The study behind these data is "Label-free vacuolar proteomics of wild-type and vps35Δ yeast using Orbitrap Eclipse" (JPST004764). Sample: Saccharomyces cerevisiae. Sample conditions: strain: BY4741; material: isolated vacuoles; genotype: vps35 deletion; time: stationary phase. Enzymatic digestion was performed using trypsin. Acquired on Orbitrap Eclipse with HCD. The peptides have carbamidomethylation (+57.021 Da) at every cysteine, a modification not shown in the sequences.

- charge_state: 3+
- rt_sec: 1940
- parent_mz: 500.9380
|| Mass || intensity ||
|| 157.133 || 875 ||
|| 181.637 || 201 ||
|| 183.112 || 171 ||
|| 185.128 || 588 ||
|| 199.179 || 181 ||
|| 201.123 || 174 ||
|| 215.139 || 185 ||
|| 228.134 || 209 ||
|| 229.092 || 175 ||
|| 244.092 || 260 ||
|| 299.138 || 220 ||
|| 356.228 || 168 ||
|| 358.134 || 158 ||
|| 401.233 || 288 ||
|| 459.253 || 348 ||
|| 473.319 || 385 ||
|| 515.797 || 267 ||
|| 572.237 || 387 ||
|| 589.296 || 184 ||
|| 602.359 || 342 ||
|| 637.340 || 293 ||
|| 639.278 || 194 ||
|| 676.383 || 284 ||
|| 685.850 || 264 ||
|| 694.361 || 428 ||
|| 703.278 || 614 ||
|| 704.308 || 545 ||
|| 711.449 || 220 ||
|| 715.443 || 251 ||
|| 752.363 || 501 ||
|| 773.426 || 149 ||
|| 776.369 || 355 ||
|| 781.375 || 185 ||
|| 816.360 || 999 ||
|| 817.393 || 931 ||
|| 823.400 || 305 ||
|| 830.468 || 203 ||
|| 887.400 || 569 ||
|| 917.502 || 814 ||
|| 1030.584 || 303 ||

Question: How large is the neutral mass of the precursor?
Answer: The m/z less the proton mass (1.00728), all multiplied by 3, is 1499.792 Da.

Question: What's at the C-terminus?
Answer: Lysine (K).

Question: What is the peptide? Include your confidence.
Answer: LNNEISDLEGLRK
ID confidence: secure, 99%

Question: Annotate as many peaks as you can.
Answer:
b2: 228.134
int NNE: 358.134
y8^2+: 459.253
y4: 473.319
y9^2+: 515.797
y5: 602.359
y11^2+: 637.340
y12-NH3^2+: 685.850
y12^2+: 694.361
y6: 715.443
y7: 830.468
y8: 917.502
y9: 1030.584